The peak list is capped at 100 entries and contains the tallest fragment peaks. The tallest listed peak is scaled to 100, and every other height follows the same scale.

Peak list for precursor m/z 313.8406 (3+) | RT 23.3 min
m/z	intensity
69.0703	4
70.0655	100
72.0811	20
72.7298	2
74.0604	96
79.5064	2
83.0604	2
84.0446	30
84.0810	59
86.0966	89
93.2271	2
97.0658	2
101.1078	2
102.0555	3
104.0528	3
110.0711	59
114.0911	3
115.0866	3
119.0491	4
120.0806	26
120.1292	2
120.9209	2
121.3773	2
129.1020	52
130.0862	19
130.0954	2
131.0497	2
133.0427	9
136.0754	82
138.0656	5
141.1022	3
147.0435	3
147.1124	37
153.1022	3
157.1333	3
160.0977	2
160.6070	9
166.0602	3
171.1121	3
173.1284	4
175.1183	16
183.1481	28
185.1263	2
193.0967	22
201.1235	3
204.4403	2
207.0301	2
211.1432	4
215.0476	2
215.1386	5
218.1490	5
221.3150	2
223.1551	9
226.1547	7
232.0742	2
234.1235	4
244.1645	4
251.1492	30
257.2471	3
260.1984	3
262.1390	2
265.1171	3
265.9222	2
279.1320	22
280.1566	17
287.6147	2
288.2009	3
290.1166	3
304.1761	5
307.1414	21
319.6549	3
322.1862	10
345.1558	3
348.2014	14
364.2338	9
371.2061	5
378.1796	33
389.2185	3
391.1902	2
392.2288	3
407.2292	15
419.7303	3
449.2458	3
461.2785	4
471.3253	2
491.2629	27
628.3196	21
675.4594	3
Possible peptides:
1. TPLHIAC[Carbamidomethyl]K - very strong, 99%
Modifications: carbamidomethylation on C7; Elemental formula: C41H70N12O11S; Theoretical neutral mass: 938.5008 Da; Precursor error: -0.9 ppm; Share of listed intensity explained: 67%; Bonds covered: 7 of 7; Neutral mass: 938.500 Da; Order not shown by the fragments: none
Annotation:
- y(1), 147.1124
- y(1)(2+), 74.0604
- y(2), 307.1414
- y(3), 378.1796
- y(4), 491.2629
- y(5), 628.3196
- y(6)(2+), 371.2061
- y(7)(2+), 419.7303
- y(7)(3+), 280.1566
- b(4), 449.2458
- y(1)-H2O, 129.1020
- y(1)-NH3, 130.0862
- y(2)-NH3, 290.1166
- a(2), 171.1121
- int. IA-CO, 157.1333
- int. PL-CO, 183.1481
- int. IA, 185.1263
- int. PL, 211.1432
- int. LH-CO, 223.1551
- int. AC[Carbamidomethyl], 232.0742
- int. LH, 251.1492
- int. HIA, 322.1862
- int. IAC[Carbamidomethyl], 345.1558
- int. PLH, 348.2014
- int. LHI, 364.2338
- P immonium, 70.0655
- K-NH3 immonium, 84.0810
- L/I immonium, 86.0966
- K immonium, 101.1078
- H immonium, 110.0711
- C(cam) immonium, 133.0427

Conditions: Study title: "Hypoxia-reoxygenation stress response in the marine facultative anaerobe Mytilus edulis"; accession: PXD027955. The sample originates from Mytilus edulis. Conditions of this sample: material: digestive gland mitochondria; extract: phosphoprotein enrichment; treatment: normoxic control. Digest: trypsin. The instrument was Q Exactive.